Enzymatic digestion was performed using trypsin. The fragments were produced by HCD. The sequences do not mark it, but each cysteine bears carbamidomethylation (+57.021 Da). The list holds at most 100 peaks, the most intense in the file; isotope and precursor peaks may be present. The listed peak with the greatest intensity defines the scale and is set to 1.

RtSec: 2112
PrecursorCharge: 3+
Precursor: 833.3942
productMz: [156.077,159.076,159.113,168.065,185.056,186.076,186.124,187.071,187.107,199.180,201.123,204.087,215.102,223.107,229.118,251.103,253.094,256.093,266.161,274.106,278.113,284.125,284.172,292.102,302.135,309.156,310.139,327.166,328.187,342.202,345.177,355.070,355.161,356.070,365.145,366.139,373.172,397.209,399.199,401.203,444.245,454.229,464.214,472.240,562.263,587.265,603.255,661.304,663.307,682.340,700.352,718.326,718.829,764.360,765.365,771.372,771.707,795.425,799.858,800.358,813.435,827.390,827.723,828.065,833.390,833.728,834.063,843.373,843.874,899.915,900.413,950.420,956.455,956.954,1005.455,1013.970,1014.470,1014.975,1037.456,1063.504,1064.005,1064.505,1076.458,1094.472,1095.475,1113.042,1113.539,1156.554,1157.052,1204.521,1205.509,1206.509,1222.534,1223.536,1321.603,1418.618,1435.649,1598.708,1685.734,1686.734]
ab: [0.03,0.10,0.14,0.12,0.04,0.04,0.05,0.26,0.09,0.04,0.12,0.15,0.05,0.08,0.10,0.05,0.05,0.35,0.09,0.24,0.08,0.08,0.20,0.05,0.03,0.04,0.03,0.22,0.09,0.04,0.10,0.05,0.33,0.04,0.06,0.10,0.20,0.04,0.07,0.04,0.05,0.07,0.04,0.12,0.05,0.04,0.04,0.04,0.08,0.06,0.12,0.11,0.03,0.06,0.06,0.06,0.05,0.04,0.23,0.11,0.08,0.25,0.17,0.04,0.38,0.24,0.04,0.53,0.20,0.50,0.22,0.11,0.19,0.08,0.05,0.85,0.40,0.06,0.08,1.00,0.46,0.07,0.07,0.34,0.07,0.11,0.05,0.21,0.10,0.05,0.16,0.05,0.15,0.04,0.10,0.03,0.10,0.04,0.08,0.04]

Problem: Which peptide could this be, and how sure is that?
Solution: ADSVVDLLSYNVQGSGETTYDHK 0.99

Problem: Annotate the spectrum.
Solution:
159.076  a2
159.113  int(SV-CO)
187.071  b2
187.107  int(SV)
201.123  int(LS)
215.102  int(VD)
223.107  int(SY-CO)
229.118  int(DL)
251.103  int(SY)
253.094  int(DH)
256.093  b3-H2O
266.161  y2-H2O
274.106  b3
278.113  int(YN)
284.125  int(DSV-H2O)
284.172  y2
302.135  int(DSV)
328.187  int(VDL)
342.202  int(DLL)
345.177  a4
355.161  b4-H2O
365.145  int(SYN)
373.172  b4
399.199  y3
401.203  int(DSVV)
444.245  a5
454.229  b5-H2O
464.214  int(SYNV)
472.240  b5
562.263  y4
587.265  b6
603.255  y11-NH3++
661.304  y12++
663.307  y5
682.340  b7-H2O
700.352  b7
718.326  y13++
718.829  y13++ isotope
764.360  y6
765.365  y6 isotope
771.372  y21+++
771.707  y21+++ isotope
795.425  b8-H2O
799.858  y14++
800.358  y14++ isotope
813.435  b8
827.390  p-H2O+++
827.723  p-H2O+++ isotope
833.390  p+++
833.728  p+++ isotope
834.063  p+++ 2nd isotope
843.373  y15++
843.874  y15++ isotope
899.915  y16++
900.413  y16++ isotope
950.420  y8
956.455  y17++
956.954  y17++ isotope
1005.455  y18-NH3++
1013.970  y18++
1014.470  y18++ isotope
1014.975  y18++ 2nd isotope
1037.456  y9
1063.504  y19++
1064.005  y19++ isotope
1064.505  y19++ 2nd isotope
1076.458  y10-H2O
1094.472  y10
1095.475  y10 isotope
1113.042  y20++
1113.539  y20++ isotope
1156.554  y21++
1157.052  y21++ isotope
1204.521  y11-H2O
1205.509  y11-NH3
1206.509  y11-NH3 isotope
1222.534  y11
1223.536  y11 isotope
1321.603  y12
1418.618  y13-NH3
1435.649  y13
1598.708  y14
1685.734  y15
1686.734  y15 isotope